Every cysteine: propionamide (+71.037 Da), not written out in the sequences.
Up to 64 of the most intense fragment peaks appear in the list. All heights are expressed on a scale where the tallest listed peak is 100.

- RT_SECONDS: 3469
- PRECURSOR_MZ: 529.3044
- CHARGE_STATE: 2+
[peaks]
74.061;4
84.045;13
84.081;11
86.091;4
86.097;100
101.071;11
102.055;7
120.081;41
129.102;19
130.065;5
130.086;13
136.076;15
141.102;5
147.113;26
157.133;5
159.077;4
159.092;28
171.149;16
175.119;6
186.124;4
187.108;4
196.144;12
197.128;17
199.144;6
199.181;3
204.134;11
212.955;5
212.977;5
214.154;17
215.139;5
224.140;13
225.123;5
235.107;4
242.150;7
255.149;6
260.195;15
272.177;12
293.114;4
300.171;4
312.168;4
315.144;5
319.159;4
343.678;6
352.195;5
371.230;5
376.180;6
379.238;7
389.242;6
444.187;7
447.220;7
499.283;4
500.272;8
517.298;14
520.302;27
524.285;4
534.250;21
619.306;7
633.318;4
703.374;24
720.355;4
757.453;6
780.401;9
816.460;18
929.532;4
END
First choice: QLLWQELK
Match confidence: high, 99%
Competing matches: none in contention
Mods: none
Mass error: -2.4 ppm
Bonds covered: 7 of 7
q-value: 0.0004
Residues the ladder does not order: none
Peak assignments: 147.113 is y1; 260.195 is y2; 389.242 is y3; 517.298 is y4; 703.374 is y5; 352.195 is y5^2; 816.460 is y6; 929.532 is y7; 242.150 is b2; 129.102 is y1-H2O; 130.086 is y1-NH3; 371.230 is y3-H2O; 499.283 is y4-H2O; 500.272 is y4-NH3; 343.678 is y5-NH3^2; 224.140 is b2-H2O; 225.123 is b2-NH3; 524.285 is b4-NH3; 780.401 is b6-H2O; 101.071 is a1; 214.154 is a2; 520.302 is prec-H2O^2; 272.177 is LW-CO internal; 300.171 is LW internal; 315.144 is WQ internal; 444.187 is WQE internal; 84.045 is Imm-E-H2O; 84.081 is Imm-K-NH3; 86.097 is Imm-L/I; 102.055 is Imm-E; 159.092 is Imm-W
Likely interfering peptide: VVYEAGVFSVSAGDGK [z=3] - 199.144 is b2; 204.134 is y2; 319.159 is y3; 376.180 is y4; 447.220 is y5; 534.250 is y6; 619.306 is b6; 633.318 is y7; 720.355 is y8

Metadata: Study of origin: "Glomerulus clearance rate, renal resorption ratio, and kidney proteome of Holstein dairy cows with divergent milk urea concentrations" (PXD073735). Sample: Bos taurus. Conditions of this sample: strain: German Holstein; material: kidney cortex and medulla; medium: total mixed ration, 15% crude protein. The proteins were cleaved with trypsin. What were the spectra measured on? Q Exactive HF.